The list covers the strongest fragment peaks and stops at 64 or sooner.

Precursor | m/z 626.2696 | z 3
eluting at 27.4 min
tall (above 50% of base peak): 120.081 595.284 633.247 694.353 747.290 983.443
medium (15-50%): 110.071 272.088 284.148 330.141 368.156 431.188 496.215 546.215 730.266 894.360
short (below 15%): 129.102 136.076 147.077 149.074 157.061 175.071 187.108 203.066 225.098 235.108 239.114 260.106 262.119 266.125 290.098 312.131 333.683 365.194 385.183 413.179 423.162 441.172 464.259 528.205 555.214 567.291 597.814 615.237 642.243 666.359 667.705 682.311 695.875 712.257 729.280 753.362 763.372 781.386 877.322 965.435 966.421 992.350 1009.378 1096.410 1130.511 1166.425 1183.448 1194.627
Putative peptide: TEHQVVSSDFNSDTHSS [99%]
Modifications: none | Calculated monoisotopic mass: 1875.7871 Da | Intensity explained: 82% | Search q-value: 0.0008 | Precursor neutral mass: 1875.787 Da
Peak labels:
110.071: imm(H)
120.081: imm(F)
175.071: y2-H2O
187.108: internal VS
203.066: internal SD
225.098: internal HS
239.114: internal TH
262.119: internal FN
266.125: internal HQ
272.088: internal SSD-H2O
290.098: internal SSD
312.131: y3-H2O
330.141: y3
365.194: internal HQV
368.156: b3
413.179: y4-H2O
431.188: y4
441.172: internal SDTH
464.259: internal HQVV
496.215: b4
528.205: y5-H2O
546.215: y5
567.291: a5
595.284: b5
615.237: y6-H2O
633.247: y6
666.359: a6
694.353: b6
729.280: y7-H2O
730.266: y7-NH3
747.290: y7
763.372: b7-H2O
781.386: b7
894.360: y8
965.435: b9-H2O
966.421: b9-NH3
983.443: b9
992.350: y9-NH3
1009.378: y9
1096.410: y10
1130.511: b10
1166.425: y11-NH3
1183.448: y11

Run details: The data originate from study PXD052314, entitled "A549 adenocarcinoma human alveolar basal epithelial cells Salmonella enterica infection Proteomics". Species in the dataset: Escherichia coli and Homo sapiens. The sample: strain: A549; material: cells. Data were acquired on peptides that had not been treated with a protease. Peptides were fragmented with HCD and the spectra were recorded on Orbitrap Exploris 480.